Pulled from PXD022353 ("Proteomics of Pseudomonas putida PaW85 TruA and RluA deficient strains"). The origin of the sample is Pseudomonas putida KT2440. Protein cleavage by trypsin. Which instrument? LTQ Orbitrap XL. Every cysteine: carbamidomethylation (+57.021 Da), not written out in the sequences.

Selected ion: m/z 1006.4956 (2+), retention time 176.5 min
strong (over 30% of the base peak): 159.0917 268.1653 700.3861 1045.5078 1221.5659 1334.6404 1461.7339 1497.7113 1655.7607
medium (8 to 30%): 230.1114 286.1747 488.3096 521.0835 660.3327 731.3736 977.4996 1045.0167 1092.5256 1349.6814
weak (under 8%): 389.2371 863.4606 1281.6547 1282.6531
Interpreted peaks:
m/z 230.1114: int(AGT)
m/z 268.1653: b3-H2O
m/z 286.1747: b3
m/z 389.2371: y3
m/z 488.3096: y4
m/z 660.3327: b7-H2O
m/z 700.3861: y6
m/z 863.4606: y7
m/z 977.4996: y8
m/z 1092.5256: y9
m/z 1221.5659: y10
m/z 1334.6404: y11
m/z 1497.7113: y12
m/z 1655.7607: y14
Putative peptide: ATLAGTYLEDNYPDVEIK, 99%
PTMs: none
Monoisotopic mass: 2010.9786 Da
Error: -1.0 ppm
Share of listed intensity explained: 68%
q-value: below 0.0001
Source protein: L-arginine ABC transporter-periplasmic binding subunit (artJ, Q88R52)
Species: Pseudomonas putida
Residues whose order the peaks leave open: A1-L3, G5-T6, P13-D14, E16-K18